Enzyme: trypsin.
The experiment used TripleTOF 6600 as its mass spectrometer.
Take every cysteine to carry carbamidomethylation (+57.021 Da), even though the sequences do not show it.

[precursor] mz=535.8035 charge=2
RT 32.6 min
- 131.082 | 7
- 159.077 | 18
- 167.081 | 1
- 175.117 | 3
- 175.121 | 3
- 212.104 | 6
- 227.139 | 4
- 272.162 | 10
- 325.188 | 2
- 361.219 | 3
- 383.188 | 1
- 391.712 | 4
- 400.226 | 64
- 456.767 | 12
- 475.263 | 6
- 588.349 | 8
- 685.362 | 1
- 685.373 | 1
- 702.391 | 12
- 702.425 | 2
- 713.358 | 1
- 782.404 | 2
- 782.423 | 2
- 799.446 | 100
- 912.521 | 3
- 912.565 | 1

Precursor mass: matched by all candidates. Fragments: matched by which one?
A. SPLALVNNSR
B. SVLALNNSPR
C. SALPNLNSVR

C
In terms of matched b and y ions, the counts are 2 for A, 3 for B and 11 for C.

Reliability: confident
Peak annotations:
175.117 → y1
361.219 → y3
475.263 → y4
588.349 → y5
702.391 → y6
799.446 → y7
400.226 → y7(2+)
912.521 → y8
456.767 → y8(2+)
159.077 → b2
272.162 → b3
685.362 → y6-17
782.423 → y7-17
391.712 → y7-17(2+)
131.082 → a2
212.104 → int. PN
325.188 → int. LPN